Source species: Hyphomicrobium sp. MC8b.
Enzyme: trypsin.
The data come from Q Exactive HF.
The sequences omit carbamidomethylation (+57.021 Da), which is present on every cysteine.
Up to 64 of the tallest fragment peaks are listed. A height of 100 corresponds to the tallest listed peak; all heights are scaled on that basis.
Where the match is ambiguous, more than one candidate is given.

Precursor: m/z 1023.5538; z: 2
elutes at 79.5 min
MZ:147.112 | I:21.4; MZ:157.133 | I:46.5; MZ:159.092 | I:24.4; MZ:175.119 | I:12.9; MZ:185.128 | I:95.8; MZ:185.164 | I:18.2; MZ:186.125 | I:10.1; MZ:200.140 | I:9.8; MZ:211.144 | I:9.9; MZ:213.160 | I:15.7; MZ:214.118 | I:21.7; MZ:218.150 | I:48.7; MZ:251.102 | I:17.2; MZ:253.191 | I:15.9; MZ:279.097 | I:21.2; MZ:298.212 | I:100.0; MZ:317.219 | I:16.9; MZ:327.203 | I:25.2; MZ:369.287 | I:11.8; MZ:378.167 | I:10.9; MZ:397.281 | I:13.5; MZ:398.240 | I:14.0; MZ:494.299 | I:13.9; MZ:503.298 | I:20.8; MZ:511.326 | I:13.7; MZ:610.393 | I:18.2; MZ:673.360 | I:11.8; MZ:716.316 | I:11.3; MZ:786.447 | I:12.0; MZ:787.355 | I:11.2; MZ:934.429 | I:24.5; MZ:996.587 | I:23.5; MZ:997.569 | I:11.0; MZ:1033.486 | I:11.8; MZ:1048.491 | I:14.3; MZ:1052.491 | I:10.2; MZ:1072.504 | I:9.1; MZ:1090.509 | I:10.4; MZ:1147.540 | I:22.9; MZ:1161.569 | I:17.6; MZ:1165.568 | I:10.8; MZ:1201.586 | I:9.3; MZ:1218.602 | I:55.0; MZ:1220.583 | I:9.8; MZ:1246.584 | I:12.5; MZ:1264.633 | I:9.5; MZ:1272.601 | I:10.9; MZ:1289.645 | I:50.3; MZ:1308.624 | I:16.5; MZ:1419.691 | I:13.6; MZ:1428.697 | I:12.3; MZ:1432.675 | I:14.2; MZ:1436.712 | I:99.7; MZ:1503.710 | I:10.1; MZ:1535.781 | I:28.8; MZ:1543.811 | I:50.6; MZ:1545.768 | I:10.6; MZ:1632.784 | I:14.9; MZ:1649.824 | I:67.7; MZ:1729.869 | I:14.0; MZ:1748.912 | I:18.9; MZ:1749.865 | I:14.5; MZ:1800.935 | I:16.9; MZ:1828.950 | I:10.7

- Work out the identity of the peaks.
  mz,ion
147.11,y1+ +K
218.15,y2+ +A
317.22,y3+ +V
503.30,y4+ +W
1048.49,y8+
1161.57,y9+ +I
1218.60,y10+ +G
1289.65,y11+ +A
1436.71,y12+ +F
1535.78,y13+ +V
1649.82,y14+ +N
1748.91,y15+ +V
185.13,b2+ +AI
298.21,b3+ +L
397.28,b4+ +V
511.33,b5+ +N
610.39,b6+ +V
1543.81,b14+
1729.87,b15+ +W
1828.95,b16+ +V
200.14,y2-H2O+
1201.59,y10-NH3+
1272.60,y11-NH3+
1419.69,y12-NH3+
1632.78,y14-NH3+
494.30,b5-NH3+
157.13,a2+
369.29,a4+
185.16,internal LV-CO
186.13,internal VN-CO
213.16,internal LV
214.12,internal VN
327.20,internal LVN
159.09,W immonium

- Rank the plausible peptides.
  AILVNVFAGINRCDWVAK (prob. 99%)

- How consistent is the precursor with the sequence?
  Theoretical m/z 1023.5513; mass error +2.4 ppm.

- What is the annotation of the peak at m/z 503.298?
  m/z 503.298 is due to y4+, that is, the last 4 residues (WVAK), charge 1+.